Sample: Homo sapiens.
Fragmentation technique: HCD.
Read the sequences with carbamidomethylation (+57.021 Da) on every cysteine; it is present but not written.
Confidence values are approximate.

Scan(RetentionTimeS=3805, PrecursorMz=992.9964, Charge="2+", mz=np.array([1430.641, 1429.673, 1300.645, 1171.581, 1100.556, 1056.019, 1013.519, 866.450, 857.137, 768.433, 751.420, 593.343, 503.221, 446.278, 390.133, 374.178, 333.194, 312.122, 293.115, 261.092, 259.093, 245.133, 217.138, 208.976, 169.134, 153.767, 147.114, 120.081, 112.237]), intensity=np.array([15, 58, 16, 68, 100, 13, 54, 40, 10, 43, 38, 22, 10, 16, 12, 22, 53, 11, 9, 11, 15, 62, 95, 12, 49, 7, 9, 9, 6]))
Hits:
  (+42.01)-LRLMEEASFDGTFLWK (90%)
Mods: acetylation on the N-terminus
Precursor mass error: +0.9 ppm
Cleavages seen: 11 of 15
From protein: TNF receptor-associated factor 1 (TRAF1, Q13077)
Location: 257-272
Taxon: Homo sapiens
Precursor neutral mass: 1983.978 Da
Order not shown by the fragments: L1-M4, G11-T12
Fragment ions: F immonium = 120.081, y1 = 147.114, LM-CO internal = 217.138, LM internal = 245.133, EE internal = 259.093, ME internal = 261.092, y2 = 333.194, LME internal = 374.178, MEE internal = 390.133, y3 = 446.278, LMEE internal = 503.221, y4 = 593.343, y6 = 751.420, y7 = 866.450, y8 = 1013.519, y9 = 1100.556, y10 = 1171.581, y11 = 1300.645, y12 = 1429.673